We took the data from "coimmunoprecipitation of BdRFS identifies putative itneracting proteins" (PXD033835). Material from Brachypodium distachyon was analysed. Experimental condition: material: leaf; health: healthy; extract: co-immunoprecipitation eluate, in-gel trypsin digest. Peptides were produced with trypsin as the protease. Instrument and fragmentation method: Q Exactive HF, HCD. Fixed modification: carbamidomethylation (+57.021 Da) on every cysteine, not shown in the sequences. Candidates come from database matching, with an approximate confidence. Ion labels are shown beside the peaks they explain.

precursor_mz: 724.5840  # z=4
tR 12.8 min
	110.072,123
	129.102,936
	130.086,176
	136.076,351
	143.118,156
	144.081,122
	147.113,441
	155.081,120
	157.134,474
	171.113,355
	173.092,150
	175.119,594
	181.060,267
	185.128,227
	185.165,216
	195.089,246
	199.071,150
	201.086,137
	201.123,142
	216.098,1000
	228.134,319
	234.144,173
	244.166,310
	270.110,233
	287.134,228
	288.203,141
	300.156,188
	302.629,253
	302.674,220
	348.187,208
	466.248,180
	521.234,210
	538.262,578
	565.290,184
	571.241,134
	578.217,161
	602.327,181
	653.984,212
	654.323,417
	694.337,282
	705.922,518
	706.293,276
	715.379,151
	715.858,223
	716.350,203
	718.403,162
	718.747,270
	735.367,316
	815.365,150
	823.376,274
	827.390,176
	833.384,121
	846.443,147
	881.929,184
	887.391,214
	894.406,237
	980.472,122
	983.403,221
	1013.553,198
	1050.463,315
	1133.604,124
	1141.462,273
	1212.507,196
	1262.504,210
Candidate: unknown
Precursor neutral mass: 2894.307 Da